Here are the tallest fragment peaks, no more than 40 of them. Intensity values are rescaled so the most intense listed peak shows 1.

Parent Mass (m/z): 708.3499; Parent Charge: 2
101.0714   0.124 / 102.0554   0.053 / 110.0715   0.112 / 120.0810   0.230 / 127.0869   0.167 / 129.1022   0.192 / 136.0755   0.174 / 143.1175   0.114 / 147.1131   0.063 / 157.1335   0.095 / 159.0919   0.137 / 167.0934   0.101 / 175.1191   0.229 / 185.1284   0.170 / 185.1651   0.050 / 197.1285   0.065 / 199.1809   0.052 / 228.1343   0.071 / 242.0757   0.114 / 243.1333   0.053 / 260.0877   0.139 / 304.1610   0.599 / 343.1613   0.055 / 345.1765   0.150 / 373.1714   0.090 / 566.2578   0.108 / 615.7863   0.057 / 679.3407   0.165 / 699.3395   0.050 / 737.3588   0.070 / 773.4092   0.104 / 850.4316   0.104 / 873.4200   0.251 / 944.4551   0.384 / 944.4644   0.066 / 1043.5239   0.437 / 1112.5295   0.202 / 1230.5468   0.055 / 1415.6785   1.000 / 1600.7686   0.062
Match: DSGIVAH(cam)LFDER [strong, 90%]
Theoretical neutral mass: 1414.6841 Da; Precursor error: +0.8 ppm; Matched intensity: 54%; Bonds covered: 8 of 11; Source protein: Phosphoenolpyruvate synthase (ppsA, Q02KR1); Location: 712-723; Protein's organism: Pseudomonas aeruginosa
Labelled peaks:
* 175.12 = y1
* 304.16 = y2
* 566.26 = y4
* 679.34 = y5
* 873.42 = y6
* 944.46 = y7
* 1043.52 = y8
* 260.09 = b3
* 373.17 = b4
* 737.36 = b7
* 850.43 = b8
* 1112.53 = b10
* 242.08 = b3-H2O
* 345.18 = a4
* 699.34 = prec-H2O++
* 102.06 = imm E
* 110.07 = imm H
* 120.08 = imm F

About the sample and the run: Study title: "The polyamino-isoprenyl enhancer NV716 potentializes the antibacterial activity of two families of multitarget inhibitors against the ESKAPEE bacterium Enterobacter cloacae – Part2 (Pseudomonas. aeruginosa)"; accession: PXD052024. The sample comes from Pseudomonas aeruginosa BWHPSA046. Experimental condition: strain: PAO1; material: total cell lysate; extract: streptavidin enrichment of desthiobiotin-clicked proteins. Proteolysis: trypsin. Source instrument: Q Exactive Plus. Fragments with a clear isotope pattern were recalculated as singly charged ions.